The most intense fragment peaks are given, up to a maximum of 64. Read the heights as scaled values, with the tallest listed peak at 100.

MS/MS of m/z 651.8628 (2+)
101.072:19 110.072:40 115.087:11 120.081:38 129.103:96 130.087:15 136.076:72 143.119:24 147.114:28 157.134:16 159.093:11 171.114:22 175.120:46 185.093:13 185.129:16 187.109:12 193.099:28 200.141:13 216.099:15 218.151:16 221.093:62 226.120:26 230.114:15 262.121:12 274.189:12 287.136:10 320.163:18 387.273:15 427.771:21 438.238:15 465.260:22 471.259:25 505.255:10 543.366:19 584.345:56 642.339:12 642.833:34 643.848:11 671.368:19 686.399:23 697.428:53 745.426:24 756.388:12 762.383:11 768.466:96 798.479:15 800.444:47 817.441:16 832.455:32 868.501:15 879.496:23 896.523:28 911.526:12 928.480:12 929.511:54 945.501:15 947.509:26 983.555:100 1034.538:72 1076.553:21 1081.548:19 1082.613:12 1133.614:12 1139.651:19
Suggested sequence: YGVSQAILD[Dehydrated]GVAK
Reliability: 85%
PTMs: dehydration on D9
Calculated mass: 1301.6980 Da
Intensity explained: 47%
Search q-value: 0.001
Protein's organism: Acididesulfobacillus acetoxydans
Order taken from the database: D9-V11
Fragment matches: imm. Q 101.07, y1-H2O 129.10, y1-NH3 130.09, imm. Y 136.08, y1 147.11, a2 193.10, y2-H2O 200.14, y2 218.15, b2 221.09, int. SQA 287.14, b3 320.16, y5 471.26, y6 584.35, y7 697.43, y8 768.47, b8 832.46, y9-NH3 879.50, y9 896.52, y10 983.56, y11 1082.61, y12 1139.65

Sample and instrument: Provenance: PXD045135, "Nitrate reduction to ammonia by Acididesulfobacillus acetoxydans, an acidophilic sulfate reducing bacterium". The sample was taken from Acididesulfobacillus acetoxydans. Cells sonicated, proteins reduced, alkylated, captured by protein aggregation capture, trypsin digested, C8 cleanup; nanoLC EASY-nLC1000 C18 50 min gradient, Orbitrap Exploris 480 DDA, MaxQuant LFQ. Experimental condition: strain: DSM 29876; material: cells; medium: anoxic basal medium with glycerol and yeast extract; time: mid-exponential phase; treatment: nitrate as electron acceptor (20 mM nitrate). Proteins were proteolysed with trypsin. Spectra were acquired by HCD fragmentation; the instrument was Orbitrap Exploris 480.